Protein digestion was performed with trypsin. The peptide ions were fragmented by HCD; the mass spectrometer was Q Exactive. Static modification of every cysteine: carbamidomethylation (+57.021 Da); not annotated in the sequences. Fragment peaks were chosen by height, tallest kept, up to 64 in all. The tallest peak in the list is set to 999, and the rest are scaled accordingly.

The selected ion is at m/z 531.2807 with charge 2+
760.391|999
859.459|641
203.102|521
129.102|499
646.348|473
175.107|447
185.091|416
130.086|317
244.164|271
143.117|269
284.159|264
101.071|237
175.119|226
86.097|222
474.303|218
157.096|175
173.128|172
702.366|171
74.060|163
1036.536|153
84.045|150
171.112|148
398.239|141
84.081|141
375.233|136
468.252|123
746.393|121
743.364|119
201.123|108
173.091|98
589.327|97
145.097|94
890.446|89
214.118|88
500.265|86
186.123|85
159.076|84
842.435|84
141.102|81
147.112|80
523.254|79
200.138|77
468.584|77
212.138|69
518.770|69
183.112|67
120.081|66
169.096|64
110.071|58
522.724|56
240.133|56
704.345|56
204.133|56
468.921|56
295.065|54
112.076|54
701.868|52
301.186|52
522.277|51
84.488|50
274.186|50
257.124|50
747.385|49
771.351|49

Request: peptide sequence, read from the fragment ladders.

The precursor, m/z 531.2807 with charge state 2+, has neutral mass 1060.547 Da.

Start at 19.018 (water plus a proton) and follow the y series from the C-terminus:
y1 175.119: +156.101 = R
y2 274.186: +99.067 = V
y3 375.233: +101.047 = T
y4 474.303: +99.070 = V
y5 589.327: +115.024 = D
y6 646.348: +57.021 = G
y7 760.391: +114.043 = N
y8 859.459: +99.068 = V
From the end of the y ladder to the whole peptide (MH+): 202.10 = a gap (could be A + M, or T + T, in either order)

Sequence with mass gaps: {202.10}VNGDVTVR.

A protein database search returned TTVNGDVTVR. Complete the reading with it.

202.10 Da is TT, whose residues add up to 202.095.
Whole peptide: calculated 1060.551 Da, measured 1060.547.

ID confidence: 99%
Peak annotations: 760.391 y7+ | 859.459 y8+ | 203.102 b2+ | 646.348 y6+ | 175.107 a2+ | 185.091 b2-H2O+ | 284.159 b3-H2O+ | 175.119 y1+ | 474.303 y4+ | 173.128 internal-TV-CO | 74.060 a1+ | 375.233 y3+ | 743.364 y7-NH3+ | 201.123 internal-TV | 589.327 y5+ | 214.118 internal-VN | 186.123 internal-VN-CO | 842.435 y8-NH3+ | 183.112 internal-TV-H2O | 522.277 precursor-H2O++ | 274.186 y2+ | 771.351 b8-NH3+